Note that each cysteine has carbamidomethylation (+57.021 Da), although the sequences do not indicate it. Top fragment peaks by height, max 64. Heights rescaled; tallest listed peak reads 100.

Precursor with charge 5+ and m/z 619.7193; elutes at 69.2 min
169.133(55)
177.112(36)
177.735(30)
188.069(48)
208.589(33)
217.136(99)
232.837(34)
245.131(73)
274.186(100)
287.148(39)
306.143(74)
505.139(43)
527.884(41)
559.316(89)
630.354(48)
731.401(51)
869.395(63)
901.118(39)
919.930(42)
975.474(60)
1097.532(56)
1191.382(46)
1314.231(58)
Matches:
- LMLVDVDADALKAHADTLGEDVATAVADVR - 0.60
Precursor neutral mass: 3093.560 Da
Annotation: y_2 274.186, y_5 559.316, y_6 630.354, y_7 731.401, b_2 245.131, b_21(2+) 1097.532, a_2 217.136

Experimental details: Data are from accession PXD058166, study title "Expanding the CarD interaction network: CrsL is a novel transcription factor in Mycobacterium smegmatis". Sample from Mycolicibacterium smegmatis. Conditions of this sample: material: cells; genotype: ApeB-FLAG; treatment: anhydrotetracycline induction; dose: 10 ng/mL anhydrotetracycline; time: stationary phase (24 h); medium: Middlebrook 7H9 with 0.2% glycerol and 0.05% Tween 80; extract: anti-FLAG immunoprecipitation eluate. Peptides were generated by digestion with trypsin. Which instrument and fragmentation? Orbitrap Fusion Lumos and HCD.